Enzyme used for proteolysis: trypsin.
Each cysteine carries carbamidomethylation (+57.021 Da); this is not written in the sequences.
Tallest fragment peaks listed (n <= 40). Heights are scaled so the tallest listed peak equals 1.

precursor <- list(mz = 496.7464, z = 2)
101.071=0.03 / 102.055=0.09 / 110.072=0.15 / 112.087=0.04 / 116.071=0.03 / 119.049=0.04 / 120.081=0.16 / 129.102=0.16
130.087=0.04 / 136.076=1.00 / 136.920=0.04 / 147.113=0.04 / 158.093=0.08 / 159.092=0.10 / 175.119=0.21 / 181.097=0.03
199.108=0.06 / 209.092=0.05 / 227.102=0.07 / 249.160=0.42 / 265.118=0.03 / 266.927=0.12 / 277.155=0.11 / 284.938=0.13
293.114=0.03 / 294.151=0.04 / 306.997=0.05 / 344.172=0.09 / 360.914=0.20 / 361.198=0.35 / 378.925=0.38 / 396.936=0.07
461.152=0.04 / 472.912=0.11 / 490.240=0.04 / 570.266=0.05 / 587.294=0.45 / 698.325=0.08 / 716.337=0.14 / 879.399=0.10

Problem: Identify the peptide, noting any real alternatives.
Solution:
#1 LYEPEWR (prob. 99%)

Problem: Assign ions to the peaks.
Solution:
175.119: y1+
361.198: y2+
490.240: y3+
587.294: y4+
294.151: y4++
716.337: y5+
879.399: y6+
277.155: b2+
158.093: y1-NH3+
344.172: y2-NH3+
570.266: y4-NH3+
698.325: y5-H2O+
249.160: a2+
199.108: internal-EP-CO
209.092: internal-EP-H2O
227.102: internal-EP
265.118: internal-YE-CO
293.114: internal-YE
102.055: immonium E
112.087: immonium R-NH3
136.076: immonium Y
159.092: immonium W

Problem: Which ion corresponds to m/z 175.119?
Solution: m/z 175.119: y1+, the last residue (R), charge 1+.

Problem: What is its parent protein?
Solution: Squalene synthase (Fdft1, Q02769), residues 104 to 110.

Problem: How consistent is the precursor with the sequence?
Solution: The error is +1.9 ppm, given a calculated m/z of 496.7454.